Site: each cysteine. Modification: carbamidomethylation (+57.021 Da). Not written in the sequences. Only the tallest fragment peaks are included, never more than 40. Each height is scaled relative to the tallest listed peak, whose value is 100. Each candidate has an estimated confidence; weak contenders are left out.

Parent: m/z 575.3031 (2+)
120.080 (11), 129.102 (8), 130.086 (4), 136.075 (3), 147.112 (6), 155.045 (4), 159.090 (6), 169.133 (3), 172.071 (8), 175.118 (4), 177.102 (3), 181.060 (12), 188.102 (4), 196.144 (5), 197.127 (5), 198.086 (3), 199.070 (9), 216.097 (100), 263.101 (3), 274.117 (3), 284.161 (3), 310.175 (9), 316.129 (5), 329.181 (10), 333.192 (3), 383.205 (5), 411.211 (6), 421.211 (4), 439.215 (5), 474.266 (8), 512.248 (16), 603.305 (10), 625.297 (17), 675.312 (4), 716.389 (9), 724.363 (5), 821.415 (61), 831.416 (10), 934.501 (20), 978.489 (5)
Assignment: SQLPVWEYK
Match confidence: secure, 99%
Cleavages seen: 7 of 8; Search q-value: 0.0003; From protein: Pre-mRNA-splicing factor ATP-dependent RNA helicase ddx-15 (ddx-15, Q20875); Protein's organism: Caenorhabditis elegans; Observed mass: 1148.592 Da; Order not shown by the fragments: S1-Q2
Peak labels:
120.080 11 ?
129.102 8 y1-H2O
130.086 4 y1-NH3
136.075 3 Imm-Y
147.112 6 y1
155.045 4 ?
159.090 6 Imm-W
169.133 3 internal-PV-CO
172.071 8 ?
175.118 4 ?
177.102 3 ?
181.060 12 ?
188.102 4 a2
196.144 5 ?
197.127 5 internal-PV
198.086 3 b2-H2O
199.070 9 b2-NH3
216.097 100 b2
263.101 3 ?
274.117 3 ?
284.161 3 ?
310.175 9 y2
316.129 5 internal-WE
329.181 10 b3
333.192 3 ?
383.205 5 internal-PVW
411.211 6 y6^2+
421.211 4 y3-H2O
439.215 5 y3
474.266 8 ?
512.248 16 internal-PVWE
603.305 10 ?
625.297 17 y4
675.312 4 internal-PVWEY
716.389 9 ?
724.363 5 y5
821.415 61 y6
831.416 10 ?
934.501 20 y7
978.489 5 ?

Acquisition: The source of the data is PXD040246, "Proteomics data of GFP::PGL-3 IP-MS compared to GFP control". The sample originates from Caenorhabditis elegans. The sample: material: embryos; treatment: heat stress (26 °C); extract: GFP-Trap immunoprecipitation. The protein sample was treated with trypsin for digestion. Fragmentation by HCD; spectra measured on Orbitrap Exploris 480.